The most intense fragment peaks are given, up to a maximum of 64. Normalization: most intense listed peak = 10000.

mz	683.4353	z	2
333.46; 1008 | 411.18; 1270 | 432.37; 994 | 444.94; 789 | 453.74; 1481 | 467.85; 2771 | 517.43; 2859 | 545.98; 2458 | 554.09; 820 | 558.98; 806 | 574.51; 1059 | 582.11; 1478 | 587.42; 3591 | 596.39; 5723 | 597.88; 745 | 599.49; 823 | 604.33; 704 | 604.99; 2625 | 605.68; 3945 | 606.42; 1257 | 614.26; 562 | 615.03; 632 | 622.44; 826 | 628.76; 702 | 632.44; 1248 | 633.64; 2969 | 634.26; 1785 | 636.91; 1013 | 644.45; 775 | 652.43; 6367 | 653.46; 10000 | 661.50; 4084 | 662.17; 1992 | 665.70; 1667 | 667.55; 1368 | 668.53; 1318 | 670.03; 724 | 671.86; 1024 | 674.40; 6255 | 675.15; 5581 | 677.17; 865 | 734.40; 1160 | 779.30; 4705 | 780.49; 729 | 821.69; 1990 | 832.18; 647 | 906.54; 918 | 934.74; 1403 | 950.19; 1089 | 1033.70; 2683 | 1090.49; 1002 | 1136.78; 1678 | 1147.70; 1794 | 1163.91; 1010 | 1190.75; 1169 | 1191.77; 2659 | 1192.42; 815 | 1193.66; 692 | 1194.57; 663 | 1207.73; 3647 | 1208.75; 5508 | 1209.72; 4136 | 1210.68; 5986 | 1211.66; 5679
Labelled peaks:
432.37,y4
632.44,y6
779.30,y7
587.42,b1
734.40,b2
821.69,b3
934.74,b4
467.85,b4²⁺
1033.70,b5
545.98,b6²⁺
1191.77,b7
596.39,b7²⁺
614.26,y6-H2O
674.40,precursor-H2O²⁺
780.49,y7 iso1
Proposed peptides:
  [+229.1629]-K[+229.1629]FSIVGTR: secure
Modifications: a TMT 6/10/11-plex tag on the N-terminus and a TMT 6/10/11-plex tag on K1 | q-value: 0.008 | Observed mass: 1364.856 Da | Residues whose order the peaks leave open: none

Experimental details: The study covers Homo sapiens and Mus musculus. The sample: material: sorted blood reticulocytes; method: TMT multiplexed, SPS-MS3 with FAIMS; fraction: BPRP fraction 11. Protease for the digest: trypsin. Fragmentation was done with CID. Fragment m/z values are accurate only to about 0.5.